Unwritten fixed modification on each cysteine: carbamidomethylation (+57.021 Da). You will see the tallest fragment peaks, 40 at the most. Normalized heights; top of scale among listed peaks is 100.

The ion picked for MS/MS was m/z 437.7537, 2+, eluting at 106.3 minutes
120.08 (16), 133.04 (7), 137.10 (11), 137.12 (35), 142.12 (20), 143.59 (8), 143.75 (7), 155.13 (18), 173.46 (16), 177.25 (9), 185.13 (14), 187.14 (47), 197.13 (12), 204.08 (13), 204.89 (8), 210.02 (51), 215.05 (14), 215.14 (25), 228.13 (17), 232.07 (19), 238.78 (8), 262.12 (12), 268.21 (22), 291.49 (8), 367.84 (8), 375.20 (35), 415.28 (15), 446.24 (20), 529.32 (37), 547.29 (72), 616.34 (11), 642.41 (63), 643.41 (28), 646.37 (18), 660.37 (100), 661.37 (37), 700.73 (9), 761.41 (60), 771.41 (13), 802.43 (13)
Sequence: LTLTFNR(+10), high, 99%
Calculated monoisotopic mass: 873.4948 Da
Error: -2.2 ppm
Share of listed intensity explained: 38%
Cleavages seen: 5 of 6
Protein: ATP synthase F(1) complex subunit gamma, mitochondrial (ATP5F1C, P36542)
Protein positions: 271-277
Precursor neutral mass: 873.493 Da
Order not fixed by the main ion series: F5-N6
Fragment matches:
120.08 immonium F
185.13 y1
187.14 a2
197.13 b2-H2O
215.14 b2
446.24 y3
547.29 y4
660.37 y5
761.41 y6

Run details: The material is from Homo sapiens. Experimental condition: strain: HEK293T; material: cells; extract: FLAG pull-down of PP7-tagged RNA. Proteins were subjected to digestion with trypsin. Acquired on Orbitrap Fusion with HCD.